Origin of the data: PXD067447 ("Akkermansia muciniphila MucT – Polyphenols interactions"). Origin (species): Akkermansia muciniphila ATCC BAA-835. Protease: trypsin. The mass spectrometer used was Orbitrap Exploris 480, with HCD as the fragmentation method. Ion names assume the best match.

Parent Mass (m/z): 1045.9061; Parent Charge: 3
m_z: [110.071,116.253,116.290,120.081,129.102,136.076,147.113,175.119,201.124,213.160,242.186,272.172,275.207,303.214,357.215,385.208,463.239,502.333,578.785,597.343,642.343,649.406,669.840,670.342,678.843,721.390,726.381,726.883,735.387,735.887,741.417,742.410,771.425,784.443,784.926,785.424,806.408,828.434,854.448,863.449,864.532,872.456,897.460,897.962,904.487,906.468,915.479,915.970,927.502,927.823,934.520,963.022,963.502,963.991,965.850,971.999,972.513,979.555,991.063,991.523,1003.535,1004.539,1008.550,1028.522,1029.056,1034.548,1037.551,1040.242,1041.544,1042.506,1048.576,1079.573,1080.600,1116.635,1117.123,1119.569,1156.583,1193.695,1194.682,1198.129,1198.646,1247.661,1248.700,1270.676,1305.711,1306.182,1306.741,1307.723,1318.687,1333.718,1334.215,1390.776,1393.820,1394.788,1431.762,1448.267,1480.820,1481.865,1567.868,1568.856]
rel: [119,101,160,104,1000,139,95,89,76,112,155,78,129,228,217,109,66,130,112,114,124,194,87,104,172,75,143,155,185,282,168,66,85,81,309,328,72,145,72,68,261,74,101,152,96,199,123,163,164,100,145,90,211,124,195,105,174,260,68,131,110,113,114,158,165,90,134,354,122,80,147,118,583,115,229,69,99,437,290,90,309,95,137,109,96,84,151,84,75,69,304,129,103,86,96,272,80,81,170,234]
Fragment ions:
147.113	y1
275.207	y2
502.333	y5
649.406	y6
864.532	y8
979.555	y9
1080.600	y10
1193.695	y11
597.343	y11++
1393.820	y13
1480.820	y14
1567.868	y15
784.443	y15++
1116.635	y21++
1198.129	y22++
1247.661	y23++
1333.718	y25++
242.186	b2
357.215	b3
642.343	b6
741.417	b7
904.487	b8
1041.544	b9
1156.583	b10
578.785	b10++
678.843	b12++
735.387	b13++
1568.856	b14
784.926	b14++
828.434	b15++
915.479	b17++
971.999	b18++
129.102	y1-H2O
669.840	b12-H2O++
670.342	b12-NH3++
726.381	b13-H2O++
726.883	b13-NH3++
863.449	b16-NH3++
906.468	b17-H2O++
963.022	b18-H2O++
963.502	b18-NH3++
1040.242	parent-NH3+++
201.124	int(IS)
213.160	int(LV)
385.208	int(LGDV)
110.071	immonium H
120.081	immonium F
136.076	immonium Y
735.887	b13++ isotope
785.424	b14++ isotope
Proposed peptide: LKDLGDVYHDISLVSSSLLTDSKFGGLKK [99%]
Modifications: none; Error: +3.2 ppm; Matched intensity: 58%; Bonds covered: 22 of 28; Organism: Akkermansia muciniphila